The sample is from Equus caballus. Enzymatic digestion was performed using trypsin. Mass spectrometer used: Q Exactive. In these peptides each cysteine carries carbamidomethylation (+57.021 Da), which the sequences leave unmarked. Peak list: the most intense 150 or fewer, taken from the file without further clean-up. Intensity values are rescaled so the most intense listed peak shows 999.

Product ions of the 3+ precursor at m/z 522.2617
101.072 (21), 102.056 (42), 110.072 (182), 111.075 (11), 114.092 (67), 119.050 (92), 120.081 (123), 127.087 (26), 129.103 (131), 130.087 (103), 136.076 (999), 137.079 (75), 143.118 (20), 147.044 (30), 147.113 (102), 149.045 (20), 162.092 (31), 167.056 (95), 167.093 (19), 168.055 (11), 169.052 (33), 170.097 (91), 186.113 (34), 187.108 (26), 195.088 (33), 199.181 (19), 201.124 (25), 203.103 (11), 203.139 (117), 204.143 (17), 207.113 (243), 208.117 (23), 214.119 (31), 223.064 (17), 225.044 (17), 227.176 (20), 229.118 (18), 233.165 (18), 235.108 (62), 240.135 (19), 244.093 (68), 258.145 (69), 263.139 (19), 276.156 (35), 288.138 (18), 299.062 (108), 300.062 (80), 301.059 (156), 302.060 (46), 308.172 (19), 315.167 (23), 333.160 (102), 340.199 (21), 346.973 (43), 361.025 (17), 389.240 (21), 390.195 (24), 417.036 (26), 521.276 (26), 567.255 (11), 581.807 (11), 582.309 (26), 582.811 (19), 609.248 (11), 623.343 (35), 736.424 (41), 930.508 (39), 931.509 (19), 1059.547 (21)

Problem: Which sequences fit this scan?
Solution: YAGDVEGHLSFLEK (99%)

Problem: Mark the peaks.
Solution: 136.076 = imm Y; 207.113 = a2; 110.072 = imm H; 129.103 = y1-H2O; 120.081 = imm F; 130.087 = y1-NH3; 147.113 = y1; 137.079 = imm Y 13C; 258.145 = y2-H2O; 244.093 = internal AGD; 235.108 = b2; 102.056 = imm E; 736.424 = y6; 930.508 = y8; 276.156 = y2; 623.343 = y5; 195.088 = internal GH; 201.124 = internal LS; 208.117 = a2 13C; 389.240 = y3; 1059.547 = y9; 308.172 = internal GHL; 931.509 = y8 13C; 167.093 = internal GH-CO; 229.118 = internal VE; 111.075 = imm H 13C